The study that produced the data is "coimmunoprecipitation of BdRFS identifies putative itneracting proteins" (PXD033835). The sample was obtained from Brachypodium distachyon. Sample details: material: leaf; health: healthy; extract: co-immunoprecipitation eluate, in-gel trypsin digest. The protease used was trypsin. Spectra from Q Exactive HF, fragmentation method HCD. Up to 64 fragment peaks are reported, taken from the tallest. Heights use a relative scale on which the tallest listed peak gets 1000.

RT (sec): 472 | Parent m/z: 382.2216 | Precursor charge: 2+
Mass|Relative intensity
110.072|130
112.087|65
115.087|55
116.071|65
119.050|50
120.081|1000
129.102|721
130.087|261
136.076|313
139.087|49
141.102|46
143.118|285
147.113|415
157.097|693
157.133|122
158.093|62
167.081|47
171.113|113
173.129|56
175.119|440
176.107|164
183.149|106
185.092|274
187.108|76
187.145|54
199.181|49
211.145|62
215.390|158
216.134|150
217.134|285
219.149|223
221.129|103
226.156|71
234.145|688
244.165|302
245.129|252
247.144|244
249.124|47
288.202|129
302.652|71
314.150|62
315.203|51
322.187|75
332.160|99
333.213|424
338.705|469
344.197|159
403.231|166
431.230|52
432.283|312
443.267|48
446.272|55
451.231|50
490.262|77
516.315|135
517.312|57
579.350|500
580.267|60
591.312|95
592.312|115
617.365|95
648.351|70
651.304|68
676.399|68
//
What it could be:
* SPFVVSK | 0.99
Mods: none | Precursor error: +1.4 ppm | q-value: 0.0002 | Protein: Subtilisin-like protease (LOC100841780, I1GMZ8) | Location: 785-791 | Taxon: Brachypodium distachyon | Neutral mass: 762.429 Da
Annotated peaks:
| m/z | ion |
|---|---|
| 147.113 | y1 +K |
| 234.145 | y2 +S |
| 333.213 | y3 +V |
| 432.283 | y4 +V |
| 579.350 | y5 +F |
| 676.399 | y6 +P |
| 338.705 | y6(2+) |
| 185.092 | b2 +SP |
| 332.160 | b3 +F |
| 431.230 | b4 +V |
| 129.102 | y1-H2O |
| 130.087 | y1-NH3 |
| 216.134 | y2-H2O |
| 315.203 | y3-H2O |
| 167.081 | b2-H2O |
| 314.150 | b3-H2O |
| 157.097 | a2 |
| 403.231 | a4 |
| 187.108 | VS internal |
| 217.134 | PF-CO internal |
| 219.149 | FV-CO internal |
| 245.129 | PF internal |
| 247.144 | FV internal |
| 344.197 | PFV internal |
| 443.267 | PFVV internal |
| 120.081 | imm F |